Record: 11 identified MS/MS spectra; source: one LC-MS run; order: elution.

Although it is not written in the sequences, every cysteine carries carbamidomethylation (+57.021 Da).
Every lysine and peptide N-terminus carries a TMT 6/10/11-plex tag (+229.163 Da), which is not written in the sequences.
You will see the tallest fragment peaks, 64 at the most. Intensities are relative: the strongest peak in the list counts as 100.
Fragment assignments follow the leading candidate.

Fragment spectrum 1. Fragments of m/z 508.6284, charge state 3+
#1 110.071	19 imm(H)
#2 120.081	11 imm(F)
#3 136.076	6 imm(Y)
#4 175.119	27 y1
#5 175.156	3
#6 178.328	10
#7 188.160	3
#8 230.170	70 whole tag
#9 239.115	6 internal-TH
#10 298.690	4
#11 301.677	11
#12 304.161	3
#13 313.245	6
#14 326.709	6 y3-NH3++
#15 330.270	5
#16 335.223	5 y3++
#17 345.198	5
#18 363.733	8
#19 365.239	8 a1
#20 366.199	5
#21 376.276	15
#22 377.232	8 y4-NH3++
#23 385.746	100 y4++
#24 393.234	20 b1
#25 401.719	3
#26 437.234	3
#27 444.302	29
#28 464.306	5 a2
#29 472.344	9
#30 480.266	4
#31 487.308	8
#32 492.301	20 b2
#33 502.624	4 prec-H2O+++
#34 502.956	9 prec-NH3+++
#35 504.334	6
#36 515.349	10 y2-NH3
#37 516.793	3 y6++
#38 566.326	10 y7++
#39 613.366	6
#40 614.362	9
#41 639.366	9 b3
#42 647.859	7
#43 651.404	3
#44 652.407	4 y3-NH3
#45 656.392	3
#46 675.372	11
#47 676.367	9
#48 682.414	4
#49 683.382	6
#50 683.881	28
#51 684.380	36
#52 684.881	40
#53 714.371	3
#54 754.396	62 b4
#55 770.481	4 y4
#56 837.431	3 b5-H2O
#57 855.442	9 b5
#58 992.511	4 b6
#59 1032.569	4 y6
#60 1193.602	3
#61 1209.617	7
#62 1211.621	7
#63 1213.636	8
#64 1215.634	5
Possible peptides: {"YVFDTHKR": 0.99}
Modified residues: only the fixed ones
Formula: C65[13C]8H112N16[15N]2O17
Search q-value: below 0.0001
Order taken from the database: none

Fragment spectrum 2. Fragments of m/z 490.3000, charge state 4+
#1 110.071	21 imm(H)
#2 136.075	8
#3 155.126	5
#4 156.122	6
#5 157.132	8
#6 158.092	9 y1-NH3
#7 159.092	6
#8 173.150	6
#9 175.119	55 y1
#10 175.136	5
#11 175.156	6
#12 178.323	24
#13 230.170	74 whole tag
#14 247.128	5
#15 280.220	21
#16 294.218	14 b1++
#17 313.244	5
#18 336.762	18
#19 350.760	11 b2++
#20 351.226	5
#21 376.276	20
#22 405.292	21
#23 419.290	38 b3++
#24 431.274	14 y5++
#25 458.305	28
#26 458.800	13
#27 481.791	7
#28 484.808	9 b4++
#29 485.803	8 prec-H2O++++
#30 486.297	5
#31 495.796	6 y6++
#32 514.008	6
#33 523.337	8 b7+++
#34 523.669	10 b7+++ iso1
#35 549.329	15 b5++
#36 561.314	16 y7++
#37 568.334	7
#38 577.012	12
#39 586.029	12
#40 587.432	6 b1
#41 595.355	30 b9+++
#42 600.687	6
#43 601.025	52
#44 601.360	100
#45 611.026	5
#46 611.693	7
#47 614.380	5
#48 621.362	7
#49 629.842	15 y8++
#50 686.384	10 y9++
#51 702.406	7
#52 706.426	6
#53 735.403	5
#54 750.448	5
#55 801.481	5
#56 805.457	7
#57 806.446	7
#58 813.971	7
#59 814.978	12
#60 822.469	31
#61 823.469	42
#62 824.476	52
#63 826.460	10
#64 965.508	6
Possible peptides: {"KLHMELKSER": 0.99}
Modified residues: only the fixed ones
Formula: C78[13C]12H155N20[15N]3O22S
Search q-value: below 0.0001
Order taken from the database: L6-K7, S8-E9

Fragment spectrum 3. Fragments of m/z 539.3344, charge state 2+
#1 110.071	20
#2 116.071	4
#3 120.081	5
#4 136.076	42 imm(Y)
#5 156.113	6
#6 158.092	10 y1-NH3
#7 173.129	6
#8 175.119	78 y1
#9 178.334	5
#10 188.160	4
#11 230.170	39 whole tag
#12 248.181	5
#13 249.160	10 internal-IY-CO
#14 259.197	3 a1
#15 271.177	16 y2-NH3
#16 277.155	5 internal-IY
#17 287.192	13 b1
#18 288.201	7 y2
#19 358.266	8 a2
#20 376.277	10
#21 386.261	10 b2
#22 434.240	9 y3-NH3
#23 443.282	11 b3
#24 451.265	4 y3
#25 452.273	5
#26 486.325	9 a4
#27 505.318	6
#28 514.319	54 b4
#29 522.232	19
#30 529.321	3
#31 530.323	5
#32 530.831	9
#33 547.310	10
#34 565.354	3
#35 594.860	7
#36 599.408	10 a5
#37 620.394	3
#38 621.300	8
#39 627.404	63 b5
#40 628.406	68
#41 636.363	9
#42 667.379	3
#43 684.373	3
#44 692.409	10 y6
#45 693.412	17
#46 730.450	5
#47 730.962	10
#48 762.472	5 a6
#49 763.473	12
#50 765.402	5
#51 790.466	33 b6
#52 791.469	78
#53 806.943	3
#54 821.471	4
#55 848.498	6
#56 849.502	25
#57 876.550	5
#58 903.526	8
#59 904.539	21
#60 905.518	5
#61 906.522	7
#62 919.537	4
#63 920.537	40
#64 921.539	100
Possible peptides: {"GVGAIYIR": 0.99}
Modified residues: only the fixed ones
Formula: C47[13C]4H85N12[15N]O12
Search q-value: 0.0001
Order taken from the database: none

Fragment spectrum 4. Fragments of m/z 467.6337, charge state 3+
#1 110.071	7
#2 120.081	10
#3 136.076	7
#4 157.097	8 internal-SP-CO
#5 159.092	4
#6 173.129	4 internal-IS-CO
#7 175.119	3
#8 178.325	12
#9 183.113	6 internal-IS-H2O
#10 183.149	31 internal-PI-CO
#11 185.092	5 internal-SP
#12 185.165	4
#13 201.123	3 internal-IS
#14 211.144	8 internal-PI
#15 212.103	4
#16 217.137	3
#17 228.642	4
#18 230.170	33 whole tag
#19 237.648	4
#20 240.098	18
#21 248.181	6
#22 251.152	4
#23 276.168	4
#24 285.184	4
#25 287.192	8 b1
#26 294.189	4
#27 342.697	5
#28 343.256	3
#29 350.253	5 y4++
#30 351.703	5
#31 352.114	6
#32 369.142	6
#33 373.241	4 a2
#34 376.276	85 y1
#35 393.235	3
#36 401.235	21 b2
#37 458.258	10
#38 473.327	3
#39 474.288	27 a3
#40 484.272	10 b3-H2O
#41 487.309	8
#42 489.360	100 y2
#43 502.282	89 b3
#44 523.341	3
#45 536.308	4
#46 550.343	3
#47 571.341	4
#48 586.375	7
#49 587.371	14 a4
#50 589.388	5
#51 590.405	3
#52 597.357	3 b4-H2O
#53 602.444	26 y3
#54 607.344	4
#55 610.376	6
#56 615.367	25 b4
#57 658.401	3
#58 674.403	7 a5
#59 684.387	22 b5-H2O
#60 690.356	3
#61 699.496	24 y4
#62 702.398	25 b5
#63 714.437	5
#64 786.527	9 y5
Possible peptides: {"GNTISPIIK": 0.99}
Modified residues: only the fixed ones
Formula: C58[13C]8H115N13[15N]2O17
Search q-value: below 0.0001
Order taken from the database: none

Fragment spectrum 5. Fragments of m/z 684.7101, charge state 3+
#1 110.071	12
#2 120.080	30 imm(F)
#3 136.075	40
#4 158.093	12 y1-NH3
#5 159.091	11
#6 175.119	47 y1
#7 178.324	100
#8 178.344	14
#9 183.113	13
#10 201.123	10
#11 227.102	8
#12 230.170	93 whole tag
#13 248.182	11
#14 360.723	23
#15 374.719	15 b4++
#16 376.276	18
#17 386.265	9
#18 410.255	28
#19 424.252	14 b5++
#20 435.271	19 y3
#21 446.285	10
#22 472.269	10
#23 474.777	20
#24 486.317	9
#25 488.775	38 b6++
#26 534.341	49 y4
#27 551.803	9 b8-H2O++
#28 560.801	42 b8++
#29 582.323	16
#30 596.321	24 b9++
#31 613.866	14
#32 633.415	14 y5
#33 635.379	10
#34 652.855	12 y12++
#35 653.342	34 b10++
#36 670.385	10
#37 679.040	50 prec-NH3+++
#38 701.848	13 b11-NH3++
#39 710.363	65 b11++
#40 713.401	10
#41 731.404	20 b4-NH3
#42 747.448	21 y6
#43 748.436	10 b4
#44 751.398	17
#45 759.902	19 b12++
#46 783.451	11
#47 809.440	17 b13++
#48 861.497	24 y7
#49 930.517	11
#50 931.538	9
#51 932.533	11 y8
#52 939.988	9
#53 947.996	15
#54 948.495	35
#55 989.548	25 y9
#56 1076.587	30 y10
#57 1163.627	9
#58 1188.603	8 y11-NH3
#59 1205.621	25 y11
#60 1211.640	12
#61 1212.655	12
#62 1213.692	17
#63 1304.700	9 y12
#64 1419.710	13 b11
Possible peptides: {"RFQSVESGANNVVFIR": 0.99}
Modified residues: only the fixed ones
Formula: C88[13C]4H147N26[15N]O26
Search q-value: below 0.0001
Order taken from the database: R1-S4, F14-I15

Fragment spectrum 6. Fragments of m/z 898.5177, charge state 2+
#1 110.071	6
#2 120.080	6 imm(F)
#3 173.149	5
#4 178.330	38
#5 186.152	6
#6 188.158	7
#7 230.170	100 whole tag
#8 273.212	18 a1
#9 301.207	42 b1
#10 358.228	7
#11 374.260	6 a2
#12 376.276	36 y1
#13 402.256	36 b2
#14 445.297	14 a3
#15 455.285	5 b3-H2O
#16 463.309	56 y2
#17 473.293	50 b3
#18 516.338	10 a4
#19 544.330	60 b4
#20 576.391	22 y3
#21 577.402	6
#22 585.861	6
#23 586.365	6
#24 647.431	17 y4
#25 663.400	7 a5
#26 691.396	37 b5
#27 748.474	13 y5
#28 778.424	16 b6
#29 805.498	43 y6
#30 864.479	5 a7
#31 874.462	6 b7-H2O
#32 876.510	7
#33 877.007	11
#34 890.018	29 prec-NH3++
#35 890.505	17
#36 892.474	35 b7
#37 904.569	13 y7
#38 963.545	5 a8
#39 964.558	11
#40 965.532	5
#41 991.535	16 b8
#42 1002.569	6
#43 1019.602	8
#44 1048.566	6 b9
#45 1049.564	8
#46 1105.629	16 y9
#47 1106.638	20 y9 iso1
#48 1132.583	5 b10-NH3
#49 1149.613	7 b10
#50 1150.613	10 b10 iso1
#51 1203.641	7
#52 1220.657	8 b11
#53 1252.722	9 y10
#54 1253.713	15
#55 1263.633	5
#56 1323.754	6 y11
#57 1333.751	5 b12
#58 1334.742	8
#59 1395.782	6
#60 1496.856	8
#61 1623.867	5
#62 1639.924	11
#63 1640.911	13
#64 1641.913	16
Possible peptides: {"ATAAFSNVGTAISK": 0.99}
Modified residues: only the fixed ones
Formula: C74[13C]8H136N18[15N]2O24
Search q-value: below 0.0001
Order taken from the database: none

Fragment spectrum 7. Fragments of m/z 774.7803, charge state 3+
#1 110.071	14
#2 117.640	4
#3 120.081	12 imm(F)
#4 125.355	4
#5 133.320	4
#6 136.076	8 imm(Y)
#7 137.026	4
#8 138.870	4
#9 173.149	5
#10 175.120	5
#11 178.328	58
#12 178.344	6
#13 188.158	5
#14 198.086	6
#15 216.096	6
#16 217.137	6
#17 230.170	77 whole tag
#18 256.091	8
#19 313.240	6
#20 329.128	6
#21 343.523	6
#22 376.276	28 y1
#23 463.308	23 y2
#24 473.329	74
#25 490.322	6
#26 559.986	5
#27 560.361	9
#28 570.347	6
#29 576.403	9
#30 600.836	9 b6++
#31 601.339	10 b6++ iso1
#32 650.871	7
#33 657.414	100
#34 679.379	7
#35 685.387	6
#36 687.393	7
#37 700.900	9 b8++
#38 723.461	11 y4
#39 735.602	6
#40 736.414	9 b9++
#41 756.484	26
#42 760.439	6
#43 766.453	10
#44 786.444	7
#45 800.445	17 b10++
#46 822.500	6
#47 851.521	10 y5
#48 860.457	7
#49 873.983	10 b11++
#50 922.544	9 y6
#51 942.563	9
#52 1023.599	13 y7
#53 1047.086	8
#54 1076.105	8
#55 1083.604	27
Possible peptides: {"GYTEYKVTAQFISK": 0.99}
Modified residues: only the fixed ones
Formula: C100[13C]12H175N20[15N]3O29
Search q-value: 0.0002
Order taken from the database: G1-K6

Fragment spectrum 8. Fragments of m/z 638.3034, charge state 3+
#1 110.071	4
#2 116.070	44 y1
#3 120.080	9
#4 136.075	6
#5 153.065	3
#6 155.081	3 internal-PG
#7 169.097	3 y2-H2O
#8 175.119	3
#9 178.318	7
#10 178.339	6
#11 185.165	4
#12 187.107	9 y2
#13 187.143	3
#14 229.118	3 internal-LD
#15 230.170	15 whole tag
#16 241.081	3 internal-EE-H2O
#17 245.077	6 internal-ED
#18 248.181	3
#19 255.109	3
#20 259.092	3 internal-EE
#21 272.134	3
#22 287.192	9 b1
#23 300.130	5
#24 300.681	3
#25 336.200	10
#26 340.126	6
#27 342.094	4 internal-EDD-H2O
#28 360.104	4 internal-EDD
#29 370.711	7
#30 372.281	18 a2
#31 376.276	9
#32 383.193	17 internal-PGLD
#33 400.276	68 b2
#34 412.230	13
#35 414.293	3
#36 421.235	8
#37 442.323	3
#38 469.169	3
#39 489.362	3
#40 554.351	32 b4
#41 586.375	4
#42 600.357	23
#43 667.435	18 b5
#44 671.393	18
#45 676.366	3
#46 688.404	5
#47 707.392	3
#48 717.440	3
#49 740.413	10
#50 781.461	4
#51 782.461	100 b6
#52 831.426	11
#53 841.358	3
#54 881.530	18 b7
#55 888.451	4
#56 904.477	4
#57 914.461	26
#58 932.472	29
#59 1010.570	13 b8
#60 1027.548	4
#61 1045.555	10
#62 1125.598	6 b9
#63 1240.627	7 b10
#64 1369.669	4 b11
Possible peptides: {"GIPGLDVEDDEEGGGGAP": 0.99}
Modified residues: only the fixed ones
Formula: C77[13C]4H126N19[15N]O33
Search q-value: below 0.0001
Order taken from the database: P3-G4, E12-G16

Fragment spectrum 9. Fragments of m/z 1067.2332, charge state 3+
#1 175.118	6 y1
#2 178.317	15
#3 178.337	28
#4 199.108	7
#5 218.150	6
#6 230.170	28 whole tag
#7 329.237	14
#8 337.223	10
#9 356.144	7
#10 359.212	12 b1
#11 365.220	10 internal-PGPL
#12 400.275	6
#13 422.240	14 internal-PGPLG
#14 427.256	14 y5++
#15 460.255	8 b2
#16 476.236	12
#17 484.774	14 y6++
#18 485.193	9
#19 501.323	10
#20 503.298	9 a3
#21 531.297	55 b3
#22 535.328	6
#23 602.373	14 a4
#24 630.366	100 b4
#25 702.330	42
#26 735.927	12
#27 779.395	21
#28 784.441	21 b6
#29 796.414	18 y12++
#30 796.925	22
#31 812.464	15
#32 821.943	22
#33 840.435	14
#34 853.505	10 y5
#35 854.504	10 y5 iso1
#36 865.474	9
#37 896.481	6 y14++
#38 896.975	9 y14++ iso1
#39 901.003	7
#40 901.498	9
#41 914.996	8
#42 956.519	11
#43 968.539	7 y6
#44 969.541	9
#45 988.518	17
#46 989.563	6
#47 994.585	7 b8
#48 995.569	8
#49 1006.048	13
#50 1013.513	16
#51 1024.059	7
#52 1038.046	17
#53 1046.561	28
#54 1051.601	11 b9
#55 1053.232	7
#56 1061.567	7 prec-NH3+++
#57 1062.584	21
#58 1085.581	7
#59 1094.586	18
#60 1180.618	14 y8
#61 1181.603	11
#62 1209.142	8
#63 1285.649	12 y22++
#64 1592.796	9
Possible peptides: {"ETAVPGPLGIEDISPNLSPDDKSFSR": 0.99}
Modified residues: only the fixed ones
Formula: C135[13C]8H229N33[15N]2O47
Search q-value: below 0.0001
Order taken from the database: P5-G6, P7-L8, I10-D12, I13-S14, P15-S18, P19-D20, K22-S25

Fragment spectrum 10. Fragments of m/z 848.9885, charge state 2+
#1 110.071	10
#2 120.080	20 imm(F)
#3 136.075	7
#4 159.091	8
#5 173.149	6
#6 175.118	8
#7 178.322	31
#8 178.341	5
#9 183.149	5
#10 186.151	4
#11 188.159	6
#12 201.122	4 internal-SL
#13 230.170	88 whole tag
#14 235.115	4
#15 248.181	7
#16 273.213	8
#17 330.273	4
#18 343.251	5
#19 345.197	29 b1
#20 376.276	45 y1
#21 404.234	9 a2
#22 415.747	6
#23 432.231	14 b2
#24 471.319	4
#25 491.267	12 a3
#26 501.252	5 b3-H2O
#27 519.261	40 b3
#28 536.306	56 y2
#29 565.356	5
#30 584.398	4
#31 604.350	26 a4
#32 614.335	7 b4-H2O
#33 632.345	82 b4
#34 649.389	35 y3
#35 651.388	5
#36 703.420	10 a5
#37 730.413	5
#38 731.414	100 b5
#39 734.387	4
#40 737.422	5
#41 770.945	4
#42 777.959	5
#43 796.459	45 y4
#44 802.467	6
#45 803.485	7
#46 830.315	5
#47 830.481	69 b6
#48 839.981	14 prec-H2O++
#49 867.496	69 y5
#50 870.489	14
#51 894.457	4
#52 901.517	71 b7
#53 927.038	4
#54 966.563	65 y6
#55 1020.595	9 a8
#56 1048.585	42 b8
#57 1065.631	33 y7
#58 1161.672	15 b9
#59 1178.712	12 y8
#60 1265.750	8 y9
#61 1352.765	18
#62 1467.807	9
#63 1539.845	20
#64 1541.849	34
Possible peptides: {"DSSLVVAFICK": 0.99}
Modified residues: only the fixed ones
Formula: C71[13C]8H131N15[15N]2O21S
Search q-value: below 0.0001
Order taken from the database: none

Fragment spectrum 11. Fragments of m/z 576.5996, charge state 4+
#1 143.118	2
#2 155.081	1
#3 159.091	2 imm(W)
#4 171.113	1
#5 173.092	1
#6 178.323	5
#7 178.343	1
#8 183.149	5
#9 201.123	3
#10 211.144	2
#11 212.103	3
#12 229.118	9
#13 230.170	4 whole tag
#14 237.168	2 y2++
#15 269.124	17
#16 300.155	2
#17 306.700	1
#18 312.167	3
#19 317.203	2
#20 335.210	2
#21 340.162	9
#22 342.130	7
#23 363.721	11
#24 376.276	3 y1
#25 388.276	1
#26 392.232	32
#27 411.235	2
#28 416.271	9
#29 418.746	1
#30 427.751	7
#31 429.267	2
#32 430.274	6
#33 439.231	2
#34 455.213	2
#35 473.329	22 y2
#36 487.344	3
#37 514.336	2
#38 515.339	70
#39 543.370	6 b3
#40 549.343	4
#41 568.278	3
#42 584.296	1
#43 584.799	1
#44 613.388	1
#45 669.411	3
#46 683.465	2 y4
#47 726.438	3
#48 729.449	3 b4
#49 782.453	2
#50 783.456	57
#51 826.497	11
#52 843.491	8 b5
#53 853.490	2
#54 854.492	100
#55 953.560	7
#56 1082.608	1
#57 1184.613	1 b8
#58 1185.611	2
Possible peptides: {"TVLWNPEDLIPLPIPK": 0.90}
Modified residues: only the fixed ones
Formula: C105[13C]8H181N21[15N]2O27
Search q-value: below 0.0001
Order taken from the database: T1-L3, P6-D8, L9-L12, P13-I14

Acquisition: Organism(s): Homo sapiens. Cleavage enzyme: trypsin. Note that the data were acquired on Orbitrap Fusion Lumos with HCD fragmentation.